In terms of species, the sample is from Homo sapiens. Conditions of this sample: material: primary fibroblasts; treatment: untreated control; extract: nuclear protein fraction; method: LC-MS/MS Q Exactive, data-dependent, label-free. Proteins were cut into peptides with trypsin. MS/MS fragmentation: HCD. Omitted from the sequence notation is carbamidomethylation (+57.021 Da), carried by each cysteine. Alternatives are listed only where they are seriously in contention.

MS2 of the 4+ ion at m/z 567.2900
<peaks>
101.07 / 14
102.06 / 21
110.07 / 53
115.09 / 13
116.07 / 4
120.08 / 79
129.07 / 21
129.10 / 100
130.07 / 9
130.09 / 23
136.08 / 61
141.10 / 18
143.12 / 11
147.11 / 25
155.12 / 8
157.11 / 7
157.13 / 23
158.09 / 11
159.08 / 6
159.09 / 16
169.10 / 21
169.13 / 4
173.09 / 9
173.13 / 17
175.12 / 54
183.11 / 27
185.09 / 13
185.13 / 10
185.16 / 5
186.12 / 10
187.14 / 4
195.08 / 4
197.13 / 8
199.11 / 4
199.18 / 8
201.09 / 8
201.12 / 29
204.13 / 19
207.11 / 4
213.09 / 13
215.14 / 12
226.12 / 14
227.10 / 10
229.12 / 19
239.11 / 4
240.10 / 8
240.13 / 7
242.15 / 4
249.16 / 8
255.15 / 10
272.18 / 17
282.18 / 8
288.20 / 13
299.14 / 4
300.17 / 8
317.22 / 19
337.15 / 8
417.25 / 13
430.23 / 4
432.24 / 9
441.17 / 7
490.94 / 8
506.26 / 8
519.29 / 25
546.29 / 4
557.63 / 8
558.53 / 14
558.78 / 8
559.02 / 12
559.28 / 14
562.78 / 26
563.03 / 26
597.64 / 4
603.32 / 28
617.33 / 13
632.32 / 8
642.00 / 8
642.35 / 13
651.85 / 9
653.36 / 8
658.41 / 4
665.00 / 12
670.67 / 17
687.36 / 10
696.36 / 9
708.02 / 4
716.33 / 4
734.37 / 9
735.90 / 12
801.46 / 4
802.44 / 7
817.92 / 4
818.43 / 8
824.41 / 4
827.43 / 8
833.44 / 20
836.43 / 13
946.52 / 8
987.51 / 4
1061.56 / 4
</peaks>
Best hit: QQSDHDAERLREAIAELER
Posterior probability: 90%
PTMs: none | Calculated monoisotopic mass: 2265.1098 Da | Mass error: +9.3 ppm | Share of listed intensity explained: 25% | Cleavages seen: 9 of 18 | Source protein: Plectin (PLEC, Q15149) | Measured neutral mass: 2265.131 Da | Order taken from the database: S3-D4, A7-E12, A13-I14, L17-E18
Interpreted peaks: 175.12 y1 +R, 417.25 y3 +LE, 546.29 y4 +E, 617.33 y5 +A, 801.46 y7 +AI, 519.29 y13³⁺, 557.63 y14³⁺ +D, 603.32 y15³⁺ +H, 670.67 y17³⁺ +SD, 157.11 y1-H2O, 158.09 y1-NH3, 827.43 y14-NH3²⁺, 239.11 b2-H2O, 240.10 b2-NH3, 441.17 b4-H2O, 101.07 a1, 562.78 precursor-H2O⁴⁺, 563.03 precursor-NH3⁴⁺, 102.06 immonium E, 110.07 immonium H
Probably co-isolated: WLVLDTETR, 2+, precursor 566.80. Ions: 300.17 b2, 506.26 y4, 734.37 y6, 833.44 y7, 946.52 y8